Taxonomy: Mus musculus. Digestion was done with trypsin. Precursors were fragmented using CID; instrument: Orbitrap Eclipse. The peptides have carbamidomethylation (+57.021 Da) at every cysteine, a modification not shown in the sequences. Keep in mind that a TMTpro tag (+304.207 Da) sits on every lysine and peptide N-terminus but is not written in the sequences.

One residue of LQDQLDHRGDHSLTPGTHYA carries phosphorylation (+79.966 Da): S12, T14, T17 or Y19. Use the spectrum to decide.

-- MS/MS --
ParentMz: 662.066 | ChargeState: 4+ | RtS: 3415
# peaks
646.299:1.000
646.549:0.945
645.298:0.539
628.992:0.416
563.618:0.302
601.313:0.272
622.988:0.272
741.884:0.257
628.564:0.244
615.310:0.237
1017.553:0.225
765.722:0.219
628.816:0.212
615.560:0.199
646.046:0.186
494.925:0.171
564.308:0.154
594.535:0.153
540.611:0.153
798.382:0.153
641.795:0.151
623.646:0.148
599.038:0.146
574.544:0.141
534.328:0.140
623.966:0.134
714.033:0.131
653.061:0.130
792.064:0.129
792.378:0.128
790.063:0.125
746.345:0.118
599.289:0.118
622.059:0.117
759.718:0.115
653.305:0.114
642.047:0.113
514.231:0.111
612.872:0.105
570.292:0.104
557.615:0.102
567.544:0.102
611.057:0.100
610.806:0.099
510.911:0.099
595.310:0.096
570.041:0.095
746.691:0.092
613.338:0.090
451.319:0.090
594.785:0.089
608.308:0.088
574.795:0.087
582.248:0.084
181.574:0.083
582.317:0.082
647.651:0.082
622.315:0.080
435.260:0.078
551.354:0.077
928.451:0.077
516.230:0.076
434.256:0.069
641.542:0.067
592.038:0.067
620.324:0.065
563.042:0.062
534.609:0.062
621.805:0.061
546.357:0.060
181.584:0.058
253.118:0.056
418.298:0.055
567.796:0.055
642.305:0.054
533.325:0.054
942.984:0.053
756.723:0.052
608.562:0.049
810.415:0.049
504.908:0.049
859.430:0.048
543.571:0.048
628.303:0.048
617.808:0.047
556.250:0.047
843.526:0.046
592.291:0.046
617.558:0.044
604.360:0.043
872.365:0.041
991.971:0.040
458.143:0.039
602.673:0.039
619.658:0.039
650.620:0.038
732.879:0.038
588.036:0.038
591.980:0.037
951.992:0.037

S12 bears the modification, and the peptide is LQDQLDHRGDHS(ph)LTPGTHYA. ion(s): y7 at 746.345 and y8 at 859.430 | fits: S12 | does not fit: T14. Localization to S12 is in line with y6 at 645.298, y7 at 746.345 and y8 at 859.430; localization to T17 is not. Take y6 at 645.298, y7 at 746.345 and b18 3+ at 798.382: this evidence fits S12 and not Y19.

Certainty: 98%
Fragment annotation: 645.298 -> y6; 741.884 -> b10 2+; 1017.553 -> b6; 494.925 -> b10 3+; 540.611 -> b11 3+; 798.382 -> b18 3+; 746.345 -> y7; 582.248 -> y10 2+; 928.451 -> y9-H3PO4; 546.357 -> b2; 253.118 -> y2; 418.298 -> b1; 810.415 -> b11 2+; 859.430 -> y8; 543.571 -> y14 3+; 872.365 -> y15 2+; 991.971 -> b14-H2O 2+; 732.879 -> b10-H2O 2+; 951.992 -> b14-H3PO4 2+